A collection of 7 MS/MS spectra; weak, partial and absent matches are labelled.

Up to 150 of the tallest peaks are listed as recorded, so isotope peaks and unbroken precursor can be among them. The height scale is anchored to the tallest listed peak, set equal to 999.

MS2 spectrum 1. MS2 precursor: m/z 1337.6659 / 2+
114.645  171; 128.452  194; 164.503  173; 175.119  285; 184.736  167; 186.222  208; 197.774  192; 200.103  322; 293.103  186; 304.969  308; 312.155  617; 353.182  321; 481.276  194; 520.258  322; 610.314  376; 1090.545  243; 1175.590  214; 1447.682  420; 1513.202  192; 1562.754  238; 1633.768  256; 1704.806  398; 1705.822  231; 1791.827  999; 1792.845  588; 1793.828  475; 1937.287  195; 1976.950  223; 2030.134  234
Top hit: ESIAQVAAISAADEEVGSLVAE[Methyl]AME[Methyl]R
How sure: 20%
Next best: ESIAQVAAISAADE[Methyl]EVGSLVAEAME[Methyl]R, 5%; ESIAQVAAISAADEE[Methyl]VGSLVAEAME[Methyl]R, 5%
The peaks do not settle the modification site.
Peak assignments, taking the likeliest candidate: 175.119 y(1) | 200.103 internal-AQ | 312.155 b(3)-H2O | 520.258 y(4) | 610.314 b(6)-H2O | 1090.545 y(10) | 1447.682 y(13) | 1562.754 y(14) | 1633.768 y(15) | 1704.806 y(16) | 1705.822 y(16) M+1 | 1791.827 y(17) | 1792.845 y(17) M+1

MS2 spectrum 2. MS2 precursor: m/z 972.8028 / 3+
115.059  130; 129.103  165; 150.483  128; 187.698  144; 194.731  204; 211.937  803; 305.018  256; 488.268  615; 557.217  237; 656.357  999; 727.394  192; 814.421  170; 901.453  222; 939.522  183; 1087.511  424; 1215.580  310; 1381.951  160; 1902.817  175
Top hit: DSGDTVQVGEIIGTISEGAGESSAPAPTE[Methyl]K
How sure: 40%
Next best: none in contention
Peak assignments: 129.103 y(1)-H2O | 488.268 y(4) | 557.217 b(6)-H2O | 656.357 y(6) | 727.394 y(7) | 814.421 y(8) | 901.453 y(9) | 1087.511 y(11) | 1215.580 y(13)

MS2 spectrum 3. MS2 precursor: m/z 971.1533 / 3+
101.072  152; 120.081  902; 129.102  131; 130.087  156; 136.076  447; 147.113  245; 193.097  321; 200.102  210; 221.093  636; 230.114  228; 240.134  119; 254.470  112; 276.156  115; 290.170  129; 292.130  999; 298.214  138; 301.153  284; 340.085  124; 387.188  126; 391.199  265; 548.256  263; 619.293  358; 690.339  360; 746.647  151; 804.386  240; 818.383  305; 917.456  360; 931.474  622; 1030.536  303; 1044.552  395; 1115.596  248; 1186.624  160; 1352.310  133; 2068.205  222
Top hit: GYAVGQFNLNNLEFTQAILQAAE[Methyl]EEK
How sure: 35%
Next best: none in contention
Peak assignments: 101.072 imm(Q) | 120.081 imm(F) | 129.102 y(1)-H2O | 130.087 y(1)-NH3 | 136.076 imm(Y) | 147.113 y(1) | 193.097 a(2) | 200.102 internal-QA | 221.093 b(2) | 230.114 internal-TQ | 276.156 y(2) | 292.130 b(3) | 298.214 internal-AIL | 301.153 internal-TQA | 387.188 y(3)-H2O | 391.199 b(4) | 548.256 y(4) | 619.293 y(5) | 818.383 y(7) | 931.474 y(8) | 1044.552 y(9) | 1115.596 y(10)

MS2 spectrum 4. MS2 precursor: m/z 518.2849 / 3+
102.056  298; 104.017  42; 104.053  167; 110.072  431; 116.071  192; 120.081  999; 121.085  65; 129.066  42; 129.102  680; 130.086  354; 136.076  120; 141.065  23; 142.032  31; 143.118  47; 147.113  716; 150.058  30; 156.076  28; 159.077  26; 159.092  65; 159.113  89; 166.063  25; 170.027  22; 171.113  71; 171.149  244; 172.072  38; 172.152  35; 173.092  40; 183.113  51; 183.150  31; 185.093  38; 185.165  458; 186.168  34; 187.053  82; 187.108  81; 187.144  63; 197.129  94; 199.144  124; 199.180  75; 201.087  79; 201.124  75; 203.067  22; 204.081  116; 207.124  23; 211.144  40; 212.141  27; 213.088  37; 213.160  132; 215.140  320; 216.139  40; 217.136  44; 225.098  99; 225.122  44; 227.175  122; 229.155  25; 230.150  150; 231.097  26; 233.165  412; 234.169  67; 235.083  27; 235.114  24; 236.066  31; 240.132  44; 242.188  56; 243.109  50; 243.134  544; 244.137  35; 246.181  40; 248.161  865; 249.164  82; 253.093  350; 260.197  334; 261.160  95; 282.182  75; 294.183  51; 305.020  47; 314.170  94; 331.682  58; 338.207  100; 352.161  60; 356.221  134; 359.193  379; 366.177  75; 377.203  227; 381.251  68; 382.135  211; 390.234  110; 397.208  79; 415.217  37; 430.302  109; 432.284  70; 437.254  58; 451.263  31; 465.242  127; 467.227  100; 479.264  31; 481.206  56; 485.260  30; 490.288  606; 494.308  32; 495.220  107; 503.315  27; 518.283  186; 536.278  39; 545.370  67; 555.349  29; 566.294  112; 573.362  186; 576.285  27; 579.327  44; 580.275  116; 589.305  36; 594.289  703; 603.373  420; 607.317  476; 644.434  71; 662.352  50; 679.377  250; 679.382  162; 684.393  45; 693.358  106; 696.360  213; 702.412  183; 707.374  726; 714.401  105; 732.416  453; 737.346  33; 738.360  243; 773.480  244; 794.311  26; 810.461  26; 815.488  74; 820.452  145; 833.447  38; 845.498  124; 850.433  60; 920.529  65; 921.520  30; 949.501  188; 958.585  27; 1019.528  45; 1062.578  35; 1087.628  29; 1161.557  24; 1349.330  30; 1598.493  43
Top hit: LDHLGAMLEE[Methyl]GILK
How sure: 90%
Next best: none in contention
Peak assignments: 102.056 imm(E) | 104.053 imm(M) | 110.072 imm(H) | 129.102 y(1)-H2O | 130.086 y(1)-NH3 | 147.113 y(1) | 187.144 y(3)(2+) | 201.124 a(2) | 240.132 b(4)(2+) | 242.188 y(2)-H2O | 260.197 y(2) | 366.177 b(3) | 430.302 y(4) | 451.263 a(4) | 479.264 b(4) | 518.283 parent(3+) | 536.278 b(5) | 555.349 y(5)-H2O | 573.362 y(5) | 579.327 a(6) | 589.305 b(6)-H2O | 607.317 b(6) | 684.393 y(6)-H2O | 738.360 b(7) | 815.488 y(7)

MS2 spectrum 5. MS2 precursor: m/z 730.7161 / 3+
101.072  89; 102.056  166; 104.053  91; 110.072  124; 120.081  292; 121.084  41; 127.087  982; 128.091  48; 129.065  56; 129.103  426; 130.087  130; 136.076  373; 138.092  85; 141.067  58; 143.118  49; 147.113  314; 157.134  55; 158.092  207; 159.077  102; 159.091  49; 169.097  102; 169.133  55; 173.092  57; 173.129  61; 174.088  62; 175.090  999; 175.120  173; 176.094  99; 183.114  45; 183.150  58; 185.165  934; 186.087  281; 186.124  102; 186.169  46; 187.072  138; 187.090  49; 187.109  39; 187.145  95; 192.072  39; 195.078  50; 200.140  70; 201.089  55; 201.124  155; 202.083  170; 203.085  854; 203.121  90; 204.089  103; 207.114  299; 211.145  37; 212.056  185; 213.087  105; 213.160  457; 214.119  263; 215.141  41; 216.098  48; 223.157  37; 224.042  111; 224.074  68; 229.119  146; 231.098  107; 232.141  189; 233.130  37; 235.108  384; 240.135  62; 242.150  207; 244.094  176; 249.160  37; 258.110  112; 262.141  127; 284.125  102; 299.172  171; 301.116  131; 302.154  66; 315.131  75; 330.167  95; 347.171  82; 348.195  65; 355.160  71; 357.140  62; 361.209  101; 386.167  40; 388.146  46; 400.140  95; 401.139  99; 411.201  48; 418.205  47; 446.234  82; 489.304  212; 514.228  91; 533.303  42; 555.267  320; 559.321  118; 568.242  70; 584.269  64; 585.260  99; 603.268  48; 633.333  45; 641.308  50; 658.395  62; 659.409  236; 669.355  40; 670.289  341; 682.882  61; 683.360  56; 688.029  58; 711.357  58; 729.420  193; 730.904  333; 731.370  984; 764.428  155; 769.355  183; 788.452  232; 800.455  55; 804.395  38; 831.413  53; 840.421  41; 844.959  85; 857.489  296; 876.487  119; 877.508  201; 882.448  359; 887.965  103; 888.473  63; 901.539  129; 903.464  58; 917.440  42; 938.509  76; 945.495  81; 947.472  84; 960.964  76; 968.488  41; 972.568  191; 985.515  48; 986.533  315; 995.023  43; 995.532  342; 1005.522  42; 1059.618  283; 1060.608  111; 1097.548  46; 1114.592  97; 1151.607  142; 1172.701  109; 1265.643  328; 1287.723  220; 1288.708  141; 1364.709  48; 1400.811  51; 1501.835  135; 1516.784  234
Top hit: AMVNSGETIDLSAIEGIKVDK
How sure: 99%
Next best: none in contention
Peak assignments: 102.056 imm(E) | 104.053 imm(M) | 129.103 y(1)-H2O | 130.087 y(1)-NH3 | 147.113 y(1) | 175.090 a(2) | 176.094 a(2) M+1 | 203.085 b(2) | 204.089 b(2) M+1 | 262.141 y(2) | 302.154 b(3) | 330.167 internal-TID | 361.209 y(3) | 388.146 internal-NSGE | 489.304 y(4) | 659.409 y(6) | 788.452 y(7) | 901.539 y(8) | 972.568 y(9) | 1059.618 y(10) | 1172.701 y(11) | 1287.723 y(12) | 1400.811 y(13) | 1501.835 y(14)

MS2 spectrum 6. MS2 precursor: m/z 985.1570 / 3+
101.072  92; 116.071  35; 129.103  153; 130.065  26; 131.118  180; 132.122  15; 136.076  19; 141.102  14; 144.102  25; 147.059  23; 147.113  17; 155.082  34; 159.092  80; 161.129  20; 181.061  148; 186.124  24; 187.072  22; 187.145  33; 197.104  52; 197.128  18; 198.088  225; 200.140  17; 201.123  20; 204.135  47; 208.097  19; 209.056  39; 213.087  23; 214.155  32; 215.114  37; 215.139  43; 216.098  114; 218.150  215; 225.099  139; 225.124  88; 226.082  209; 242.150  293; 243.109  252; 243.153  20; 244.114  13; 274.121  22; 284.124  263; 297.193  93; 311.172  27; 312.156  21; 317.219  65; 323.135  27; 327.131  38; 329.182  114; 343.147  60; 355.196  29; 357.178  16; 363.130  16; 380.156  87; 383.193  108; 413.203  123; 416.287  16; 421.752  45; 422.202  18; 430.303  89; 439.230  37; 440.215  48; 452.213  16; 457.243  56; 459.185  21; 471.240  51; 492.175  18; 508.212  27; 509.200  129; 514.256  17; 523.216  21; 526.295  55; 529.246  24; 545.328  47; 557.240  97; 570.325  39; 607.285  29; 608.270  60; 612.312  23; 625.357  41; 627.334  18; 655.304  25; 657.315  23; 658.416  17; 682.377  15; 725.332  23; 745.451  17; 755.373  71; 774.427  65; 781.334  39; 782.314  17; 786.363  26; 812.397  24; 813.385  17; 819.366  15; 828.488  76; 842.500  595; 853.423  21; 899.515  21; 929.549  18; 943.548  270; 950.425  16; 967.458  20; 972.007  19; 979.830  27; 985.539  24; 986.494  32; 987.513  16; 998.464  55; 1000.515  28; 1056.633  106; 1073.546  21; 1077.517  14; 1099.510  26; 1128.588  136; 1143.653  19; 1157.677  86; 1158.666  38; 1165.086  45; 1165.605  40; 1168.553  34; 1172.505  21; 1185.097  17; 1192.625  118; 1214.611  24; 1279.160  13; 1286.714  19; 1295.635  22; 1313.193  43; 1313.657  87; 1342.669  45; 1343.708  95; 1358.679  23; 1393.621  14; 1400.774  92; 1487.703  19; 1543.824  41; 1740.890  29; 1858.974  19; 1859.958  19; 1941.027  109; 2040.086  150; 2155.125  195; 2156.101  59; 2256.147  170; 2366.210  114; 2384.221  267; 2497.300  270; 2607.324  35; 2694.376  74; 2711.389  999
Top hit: unknown

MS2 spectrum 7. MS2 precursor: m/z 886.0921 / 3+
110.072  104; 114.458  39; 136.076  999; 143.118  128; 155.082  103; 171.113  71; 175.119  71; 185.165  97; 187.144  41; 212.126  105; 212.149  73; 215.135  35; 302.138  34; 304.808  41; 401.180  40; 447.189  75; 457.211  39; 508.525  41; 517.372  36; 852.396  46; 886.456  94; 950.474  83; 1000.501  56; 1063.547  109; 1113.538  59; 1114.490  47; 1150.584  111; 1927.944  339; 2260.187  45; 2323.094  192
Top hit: GIYPSSANYSTDLHSLGQYVQE[Methyl]GR
How sure: 35%
Next best: none in contention
Peak assignments: 110.072 imm(H) | 136.076 imm(Y) | 143.118 a(2) | 171.113 b(2) | 175.119 y(1) | 950.474 y(8) | 1063.547 y(9) | 1150.584 y(10) | 2323.094 y(21)

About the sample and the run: The material is from Bacillus subtilis subsp. subtilis str. 168. Proteins were proteolysed with trypsin. Note that the instrument was Q Exactive.